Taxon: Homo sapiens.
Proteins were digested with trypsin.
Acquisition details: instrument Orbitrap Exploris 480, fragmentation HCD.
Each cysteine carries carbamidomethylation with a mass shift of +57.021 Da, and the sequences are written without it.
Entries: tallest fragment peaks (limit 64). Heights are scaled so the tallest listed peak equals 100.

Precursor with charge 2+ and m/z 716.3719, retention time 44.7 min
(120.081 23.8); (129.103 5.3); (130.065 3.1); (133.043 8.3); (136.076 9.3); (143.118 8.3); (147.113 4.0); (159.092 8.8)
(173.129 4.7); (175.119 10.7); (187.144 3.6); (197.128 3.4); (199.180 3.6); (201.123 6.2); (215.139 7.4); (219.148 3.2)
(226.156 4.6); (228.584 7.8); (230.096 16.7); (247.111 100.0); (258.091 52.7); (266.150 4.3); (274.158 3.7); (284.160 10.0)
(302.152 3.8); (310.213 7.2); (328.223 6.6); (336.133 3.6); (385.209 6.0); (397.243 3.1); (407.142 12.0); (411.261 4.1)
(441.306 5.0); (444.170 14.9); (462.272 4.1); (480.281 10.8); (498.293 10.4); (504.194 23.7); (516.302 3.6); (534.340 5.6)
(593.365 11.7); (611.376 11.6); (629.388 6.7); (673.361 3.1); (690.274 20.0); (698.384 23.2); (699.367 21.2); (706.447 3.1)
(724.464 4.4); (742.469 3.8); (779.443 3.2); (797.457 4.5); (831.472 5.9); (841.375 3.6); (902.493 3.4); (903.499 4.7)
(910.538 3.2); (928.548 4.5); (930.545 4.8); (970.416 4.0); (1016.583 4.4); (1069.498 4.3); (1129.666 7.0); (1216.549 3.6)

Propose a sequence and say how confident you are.
LSTLTLLWPCPM - 0.99

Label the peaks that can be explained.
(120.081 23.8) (n/a); (129.103 5.3) (n/a); (130.065 3.1) (n/a); (133.043 8.3) (imm C(cam)); (136.076 9.3) (n/a); (143.118 8.3) (n/a); (147.113 4.0) (n/a); (159.092 8.8) (imm W)
(173.129 4.7) (a2); (175.119 10.7) (n/a); (187.144 3.6) (n/a); (197.128 3.4) (n/a); (199.180 3.6) (n/a); (201.123 6.2) (b2); (215.139 7.4) (n/a); (219.148 3.2) (n/a)
(226.156 4.6) (n/a); (228.584 7.8) (n/a); (230.096 16.7) (n/a); (247.111 100.0) (y2); (258.091 52.7) (n/a); (266.150 4.3) (n/a); (274.158 3.7) (n/a); (284.160 10.0) (b3-H2O)
(302.152 3.8) (n/a); (310.213 7.2) (LTL-H2O internal); (328.223 6.6) (LTL internal); (336.133 3.6) (n/a); (385.209 6.0) (n/a); (397.243 3.1) (b4-H2O); (407.142 12.0) (y3); (411.261 4.1) (n/a)
(441.306 5.0) (LTLL internal); (444.170 14.9) (WPC internal); (462.272 4.1) (n/a); (480.281 10.8) (n/a); (498.293 10.4) (b5-H2O); (504.194 23.7) (y4); (516.302 3.6) (b5); (534.340 5.6) (n/a)
(593.365 11.7) (n/a); (611.376 11.6) (b6-H2O); (629.388 6.7) (b6); (673.361 3.1) (n/a); (690.274 20.0) (y5); (698.384 23.2) (n/a); (699.367 21.2) (n/a); (706.447 3.1) (n/a)
(724.464 4.4) (b7-H2O); (742.469 3.8) (b7); (779.443 3.2) (n/a); (797.457 4.5) (n/a); (831.472 5.9) (n/a); (841.375 3.6) (n/a); (902.493 3.4) (n/a); (903.499 4.7) (n/a)
(910.538 3.2) (b8-H2O); (928.548 4.5) (b8); (930.545 4.8) (n/a); (970.416 4.0) (n/a); (1016.583 4.4) (n/a); (1069.498 4.3) (n/a); (1129.666 7.0) (n/a); (1216.549 3.6) (n/a)

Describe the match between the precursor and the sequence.
The error is -0.7 ppm, given a calculated m/z of 716.3724.

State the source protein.
ATP-dependent RNA helicase DHX30 (DHX30, Q7L2E3), residues 277 to 288.

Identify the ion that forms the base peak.
At m/z 247.111 the ion is y2, which denotes the last 2 residues (PM), charge 1+.